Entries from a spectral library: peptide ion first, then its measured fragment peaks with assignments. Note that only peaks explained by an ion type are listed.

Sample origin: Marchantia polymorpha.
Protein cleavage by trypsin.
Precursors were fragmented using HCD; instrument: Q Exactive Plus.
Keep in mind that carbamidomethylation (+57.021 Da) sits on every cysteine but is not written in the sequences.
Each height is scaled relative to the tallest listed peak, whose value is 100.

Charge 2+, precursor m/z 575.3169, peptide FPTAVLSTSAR
- (120.081, 100) imm F
- (175.118, 47) y1
- (217.133, 43) a2
- (245.128, 30) b2
- (252.134, 11) y5-H2O++
- (270.144, 19) int(PTA)
- (346.175, 12) b3
- (369.213, 15) int(PTAV)
- (389.218, 9) a4
- (417.211, 14) b4
- (434.235, 11) y4
- (501.782, 61) y10++
- (516.279, 10) b5
- (521.267, 45) y5
- (634.350, 79) y6
- (733.420, 60) y7
- (804.457, 55) y8
- (905.500, 89) y9
Estimated probability: 0.99